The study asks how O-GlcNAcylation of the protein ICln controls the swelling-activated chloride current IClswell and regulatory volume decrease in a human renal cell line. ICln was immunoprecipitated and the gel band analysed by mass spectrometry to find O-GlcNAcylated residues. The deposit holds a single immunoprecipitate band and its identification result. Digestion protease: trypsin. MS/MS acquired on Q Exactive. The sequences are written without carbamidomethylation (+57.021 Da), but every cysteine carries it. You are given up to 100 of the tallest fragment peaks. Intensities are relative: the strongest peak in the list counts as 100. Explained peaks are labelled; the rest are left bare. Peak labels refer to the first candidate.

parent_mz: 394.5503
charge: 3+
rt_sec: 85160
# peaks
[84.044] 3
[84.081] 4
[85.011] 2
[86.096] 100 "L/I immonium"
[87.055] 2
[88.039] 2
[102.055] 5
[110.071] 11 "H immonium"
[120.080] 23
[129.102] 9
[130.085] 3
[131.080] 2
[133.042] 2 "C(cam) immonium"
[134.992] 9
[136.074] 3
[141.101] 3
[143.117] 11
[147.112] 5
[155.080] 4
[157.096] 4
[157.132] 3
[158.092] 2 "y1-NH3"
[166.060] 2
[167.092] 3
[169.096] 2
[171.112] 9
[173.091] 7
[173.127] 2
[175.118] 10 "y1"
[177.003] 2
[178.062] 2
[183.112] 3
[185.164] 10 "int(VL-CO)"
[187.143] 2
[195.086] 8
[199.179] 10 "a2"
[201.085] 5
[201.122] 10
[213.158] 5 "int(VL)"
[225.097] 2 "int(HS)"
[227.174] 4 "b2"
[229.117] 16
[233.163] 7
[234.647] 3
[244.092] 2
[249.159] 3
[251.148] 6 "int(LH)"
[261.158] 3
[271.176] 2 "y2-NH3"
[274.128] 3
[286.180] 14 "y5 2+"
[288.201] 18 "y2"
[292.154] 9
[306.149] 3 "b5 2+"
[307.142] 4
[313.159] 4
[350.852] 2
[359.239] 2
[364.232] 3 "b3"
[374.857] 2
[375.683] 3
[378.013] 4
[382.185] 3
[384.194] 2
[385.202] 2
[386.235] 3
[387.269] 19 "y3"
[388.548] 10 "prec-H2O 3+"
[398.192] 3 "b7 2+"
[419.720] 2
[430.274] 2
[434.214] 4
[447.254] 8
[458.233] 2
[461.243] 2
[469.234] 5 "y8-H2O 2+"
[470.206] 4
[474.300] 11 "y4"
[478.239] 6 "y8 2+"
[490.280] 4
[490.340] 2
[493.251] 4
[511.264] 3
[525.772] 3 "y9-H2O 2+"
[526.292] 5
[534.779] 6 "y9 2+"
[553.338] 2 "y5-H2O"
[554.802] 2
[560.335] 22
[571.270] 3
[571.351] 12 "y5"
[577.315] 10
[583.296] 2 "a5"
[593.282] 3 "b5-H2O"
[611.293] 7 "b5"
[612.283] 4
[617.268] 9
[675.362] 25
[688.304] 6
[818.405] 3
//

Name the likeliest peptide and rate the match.
ILHSCPSVLR - 99%

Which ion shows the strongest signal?
m/z 86.096 is identified as L/I immonium, representing the immonium ion of leucine or isoleucine.

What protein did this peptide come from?
Transcription termination factor 4, mitochondrial (MTERF4, Q7Z6M4), residues 215 to 224.